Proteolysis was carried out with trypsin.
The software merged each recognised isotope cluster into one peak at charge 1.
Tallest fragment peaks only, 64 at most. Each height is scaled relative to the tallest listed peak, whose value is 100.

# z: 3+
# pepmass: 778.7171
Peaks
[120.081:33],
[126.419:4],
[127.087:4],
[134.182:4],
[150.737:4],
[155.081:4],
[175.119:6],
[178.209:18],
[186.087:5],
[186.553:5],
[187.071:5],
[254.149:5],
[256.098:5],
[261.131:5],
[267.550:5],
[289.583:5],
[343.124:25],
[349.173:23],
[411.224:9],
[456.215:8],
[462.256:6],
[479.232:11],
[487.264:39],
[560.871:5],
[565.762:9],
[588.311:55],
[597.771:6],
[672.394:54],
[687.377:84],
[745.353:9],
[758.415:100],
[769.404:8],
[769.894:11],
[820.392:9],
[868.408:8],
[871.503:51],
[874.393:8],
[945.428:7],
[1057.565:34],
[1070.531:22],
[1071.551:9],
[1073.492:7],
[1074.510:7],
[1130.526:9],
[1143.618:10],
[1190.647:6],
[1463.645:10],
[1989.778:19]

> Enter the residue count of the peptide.
The peptide has 23 residues.

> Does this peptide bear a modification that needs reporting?
No modifications to list.

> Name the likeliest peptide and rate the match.
GPVAGYEAEAQGFGELAVTPQSR
Est. probability: 0.99

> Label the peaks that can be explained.
175.119 → y1
487.264 → y4
588.311 → y5
687.377 → y6
758.415 → y7
871.503 → y8
1057.565 → y10
155.081 → b2
254.149 → b3
745.353 → b8
874.393 → b9
945.428 → b10
1073.492 → b11
1130.526 → b12
1463.645 → b15
127.087 → a2
186.087 → int QG
187.071 → int GE
120.081 → imm. F